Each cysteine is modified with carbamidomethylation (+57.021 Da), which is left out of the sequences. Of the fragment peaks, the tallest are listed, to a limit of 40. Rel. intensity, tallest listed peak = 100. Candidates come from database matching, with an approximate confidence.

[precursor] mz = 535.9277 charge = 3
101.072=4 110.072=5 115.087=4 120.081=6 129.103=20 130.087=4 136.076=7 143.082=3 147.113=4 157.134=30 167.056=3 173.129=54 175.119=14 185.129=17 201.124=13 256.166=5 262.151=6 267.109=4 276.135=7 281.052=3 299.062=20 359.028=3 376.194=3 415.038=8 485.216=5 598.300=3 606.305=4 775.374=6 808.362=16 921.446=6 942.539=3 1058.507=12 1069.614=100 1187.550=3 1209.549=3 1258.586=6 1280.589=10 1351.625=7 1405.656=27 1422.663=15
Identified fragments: 173.129 a2+ | 1405.656 y11+ | 808.362 y6+ | 175.119 y1+ | 201.124 b2+ | 1058.507 y8+ | 120.081 Imm-F | 1258.586 y10+ | 921.446 y7+ | 110.072 Imm-H | 485.216 int(FAEH) | 606.305 y4+ | 1187.550 y9+
Suggested sequence: TVFAEHISDE[Methyl]CKR
Match confidence: low, 55%
Next best: TVFAEHISDECK[Methyl]R, very low, 30%
Protein: Large ribosomal subunit protein uL3 (Rpl3, P27659)
Protein positions: 104-116
Species: Mus musculus
Precursor neutral mass: 1604.761 Da

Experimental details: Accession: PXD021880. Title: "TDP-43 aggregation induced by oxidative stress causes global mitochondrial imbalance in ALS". The sample comes from Mus musculus. Cleavage enzyme: trypsin. The experiment used Q Exactive HF as its mass spectrometer. Charge deconvolution was applied to those fragments whose charge was readable.